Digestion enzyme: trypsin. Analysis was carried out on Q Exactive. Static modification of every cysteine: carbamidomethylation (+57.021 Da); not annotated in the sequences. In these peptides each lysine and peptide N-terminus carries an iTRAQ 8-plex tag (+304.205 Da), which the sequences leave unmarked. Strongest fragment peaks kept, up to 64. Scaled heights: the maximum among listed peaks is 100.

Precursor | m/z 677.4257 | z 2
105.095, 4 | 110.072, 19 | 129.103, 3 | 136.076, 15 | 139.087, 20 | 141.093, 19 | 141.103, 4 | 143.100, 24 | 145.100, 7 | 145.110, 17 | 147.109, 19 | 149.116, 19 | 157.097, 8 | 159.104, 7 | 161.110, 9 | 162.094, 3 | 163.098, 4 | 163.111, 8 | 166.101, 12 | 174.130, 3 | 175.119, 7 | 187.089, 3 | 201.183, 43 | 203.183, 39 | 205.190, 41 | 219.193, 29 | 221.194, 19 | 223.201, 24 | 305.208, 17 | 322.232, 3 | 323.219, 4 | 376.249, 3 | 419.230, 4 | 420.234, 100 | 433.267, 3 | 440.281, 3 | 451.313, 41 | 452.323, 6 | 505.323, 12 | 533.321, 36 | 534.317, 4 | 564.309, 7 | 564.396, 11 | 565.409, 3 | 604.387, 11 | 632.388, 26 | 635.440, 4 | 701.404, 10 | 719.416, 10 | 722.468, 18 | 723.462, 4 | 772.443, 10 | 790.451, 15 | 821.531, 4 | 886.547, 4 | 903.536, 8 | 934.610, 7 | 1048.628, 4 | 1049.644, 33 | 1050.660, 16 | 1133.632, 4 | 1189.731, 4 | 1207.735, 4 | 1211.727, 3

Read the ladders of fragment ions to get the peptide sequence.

Precursor m/z = 677.4257, charge = 2+, neutral mass = 1352.837 Da.

y ladder (C-terminus first), start = water + proton (19.018):
y1 451.313: +432.295 = K(+304.21)
y2 564.396: +113.083 = L/I
y3 635.440: +71.044 = A
y4 722.468: +87.028 = S
y5 821.531: +99.063 = V
y6 934.610: +113.079 = L/I
Delta (MH+ - last y): 419.23 = D with the terminal +304.21

b series, N-terminal residue first, counted from a proton (1.007):
b1 420.234: +419.227 = D with the terminal +304.21
b2 533.321: +113.087 = L/I
b3 632.388: +99.067 = V
b4 719.416: +87.028 = S
b5 790.451: +71.035 = A
b6 903.536: +113.085 = L/I
Last b ion to whole peptide (MH+, less water): 432.30 = K(+304.21)

The spectrum is assigned to DLVSALK, calculated mass 1352.849 Da. Note that the steps do not separate L from I.

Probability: 90%
Assignments: 451.313 [y_1 +K]; 564.396 [y_2 +L]; 635.440 [y_3 +A]; 722.468 [y_4 +S]; 821.531 [y_5 +V]; 934.610 [y_6 +L]; 420.234 [b_1 +D]; 533.321 [b_2 +L]; 632.388 [b_3 +V]; 719.416 [b_4 +S]; 790.451 [b_5 +A]; 903.536 [b_6 +L]; 701.404 [b_4-H2O]; 772.443 [b_5-H2O]; 505.323 [a_2]; 604.387 [a_3]; 305.208 [cleaved tag]